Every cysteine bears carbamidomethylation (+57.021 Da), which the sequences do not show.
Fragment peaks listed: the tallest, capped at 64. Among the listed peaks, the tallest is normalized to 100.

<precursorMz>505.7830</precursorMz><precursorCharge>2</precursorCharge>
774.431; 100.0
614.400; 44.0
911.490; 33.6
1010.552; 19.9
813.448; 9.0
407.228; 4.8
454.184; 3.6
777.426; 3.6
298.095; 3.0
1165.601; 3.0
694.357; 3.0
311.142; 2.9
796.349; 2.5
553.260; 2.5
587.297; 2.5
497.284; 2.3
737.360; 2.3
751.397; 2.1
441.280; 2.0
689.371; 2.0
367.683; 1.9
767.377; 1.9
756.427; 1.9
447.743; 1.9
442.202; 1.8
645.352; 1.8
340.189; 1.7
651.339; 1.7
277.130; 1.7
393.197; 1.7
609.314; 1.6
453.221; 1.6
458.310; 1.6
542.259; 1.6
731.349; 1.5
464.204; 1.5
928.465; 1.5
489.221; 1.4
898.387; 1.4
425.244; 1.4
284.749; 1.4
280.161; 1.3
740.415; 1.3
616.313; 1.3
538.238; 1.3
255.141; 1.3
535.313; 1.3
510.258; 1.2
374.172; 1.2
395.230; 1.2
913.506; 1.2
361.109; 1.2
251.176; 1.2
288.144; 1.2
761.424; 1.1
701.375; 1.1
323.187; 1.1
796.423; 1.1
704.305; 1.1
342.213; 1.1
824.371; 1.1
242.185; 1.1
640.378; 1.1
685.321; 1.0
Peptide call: VHCGVLGLR, probability 95%
Modifications: only the fixed ones; Calculated monoisotopic mass: 1009.5491 Da; Matched intensity: 67%; Backbone bonds with an ion: 5 of 8; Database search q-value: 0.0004; Order not fixed by the main ion series: L6-R9
Annotation: 774.43 (y7); 614.40 (y6); 911.49 (y8); 1010.55 (precursor); 454.18 (b4); 553.26 (b5); 441.28 (y4-17); 277.13 (b5^2); 458.31 (y4)

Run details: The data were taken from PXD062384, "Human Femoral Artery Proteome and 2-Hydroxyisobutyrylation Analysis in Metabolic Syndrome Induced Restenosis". The sample originates from Homo sapiens. Protease for the digest: trypsin. Instrument for these spectra: timsTOF Pro. These are deconvoluted peaks, so an ion of higher charge, the precursor included, can appear at its 1+ m/z.